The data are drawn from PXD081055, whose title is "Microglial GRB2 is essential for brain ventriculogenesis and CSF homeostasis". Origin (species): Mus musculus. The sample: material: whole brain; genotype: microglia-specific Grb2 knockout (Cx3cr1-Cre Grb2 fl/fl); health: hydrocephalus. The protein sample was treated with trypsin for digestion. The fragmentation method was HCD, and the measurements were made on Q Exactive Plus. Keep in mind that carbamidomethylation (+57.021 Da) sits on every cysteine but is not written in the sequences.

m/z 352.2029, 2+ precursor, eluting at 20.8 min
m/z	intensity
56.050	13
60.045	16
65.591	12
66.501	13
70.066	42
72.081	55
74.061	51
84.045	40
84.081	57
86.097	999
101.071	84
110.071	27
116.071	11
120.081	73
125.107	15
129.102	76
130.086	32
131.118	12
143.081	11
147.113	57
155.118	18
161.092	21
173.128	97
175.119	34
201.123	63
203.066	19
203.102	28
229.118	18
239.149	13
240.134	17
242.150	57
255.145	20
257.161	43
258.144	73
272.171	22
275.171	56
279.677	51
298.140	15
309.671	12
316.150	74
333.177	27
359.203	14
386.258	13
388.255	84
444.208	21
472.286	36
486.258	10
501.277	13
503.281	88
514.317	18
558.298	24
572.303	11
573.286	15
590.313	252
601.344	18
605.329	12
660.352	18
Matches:
  LSDAVAK (weak)
Observed mass: 702.391 Da
Annotated peaks:
56.050	13	none
60.045	16	imm. S
65.591	12	none
66.501	13	none
70.066	42	none
72.081	55	imm. V
74.061	51	none
84.045	40	none
84.081	57	imm. K-NH3
86.097	999	imm. L/I
101.071	84	none
110.071	27	none
116.071	11	none
120.081	73	none
125.107	15	none
129.102	76	y1-H2O
130.086	32	y1-NH3
131.118	12	none
143.081	11	none
147.113	57	y1
155.118	18	none
161.092	21	none
173.128	97	a2
175.119	34	none
201.123	63	b2
203.066	19	internal-SD
203.102	28	none
229.118	18	none
239.149	13	none
240.134	17	none
242.150	57	internal-AVA
255.145	20	none
257.161	43	none
258.144	73	none
272.171	22	none
275.171	56	none
279.677	51	none
298.140	15	b3-H2O
309.671	12	none
316.150	74	b3
333.177	27	none
359.203	14	none
386.258	13	none
388.255	84	y4
444.208	21	none
472.286	36	none
486.258	10	b5
501.277	13	none
503.281	88	y5
514.317	18	none
558.298	24	none
572.303	11	y6-H2O
573.286	15	y6-NH3
590.313	252	y6
601.344	18	none
605.329	12	none
660.352	18	none